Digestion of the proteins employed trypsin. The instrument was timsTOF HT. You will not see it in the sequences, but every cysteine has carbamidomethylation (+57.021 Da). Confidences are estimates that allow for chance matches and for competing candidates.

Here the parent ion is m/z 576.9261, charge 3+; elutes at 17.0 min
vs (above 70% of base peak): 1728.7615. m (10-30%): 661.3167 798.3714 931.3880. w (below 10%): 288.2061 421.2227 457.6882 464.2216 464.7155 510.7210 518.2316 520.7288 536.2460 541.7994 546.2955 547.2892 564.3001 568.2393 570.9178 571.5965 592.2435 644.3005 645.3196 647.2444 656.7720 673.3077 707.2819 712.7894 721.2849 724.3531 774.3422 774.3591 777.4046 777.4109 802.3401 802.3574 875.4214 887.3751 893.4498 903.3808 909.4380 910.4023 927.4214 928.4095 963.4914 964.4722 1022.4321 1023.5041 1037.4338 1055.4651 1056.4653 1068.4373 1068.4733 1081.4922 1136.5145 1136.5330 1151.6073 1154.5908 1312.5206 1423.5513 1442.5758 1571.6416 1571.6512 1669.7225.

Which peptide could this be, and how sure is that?
REYSHEEHDEEIR
P(correct): 0.99
Other possibilities: nothing close

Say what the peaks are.
288.2061 -> y2; 546.2955 -> y4; 661.3167 -> y5; 798.3714 -> y6; 927.4214 -> y7; 1056.4653 -> y8; 536.2460 -> b4; 673.3077 -> b5; 802.3401 -> b6; 931.3880 -> b7; 1068.4373 -> b8; 592.2435 -> b9 2+; 1312.5206 -> b10; 656.7720 -> b10 2+; 721.2849 -> b11 2+; 644.3005 -> y5-NH3; 910.4023 -> y7-NH3; 518.2316 -> b4-H2O; 457.6882 -> b7-NH3 2+; 1423.5513 -> b11-H2O; 421.2227 -> a3; 774.3591 -> a6; 570.9178 -> precursor-H2O 3+; 1728.7615 -> precursor

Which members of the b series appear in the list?
b4, b5, b6, b7, b8, b9, b10 and b11.

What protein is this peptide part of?
Polyribonucleotide nucleotidyltransferase (pnp, A0A3M7TIS5), residues 236 to 248.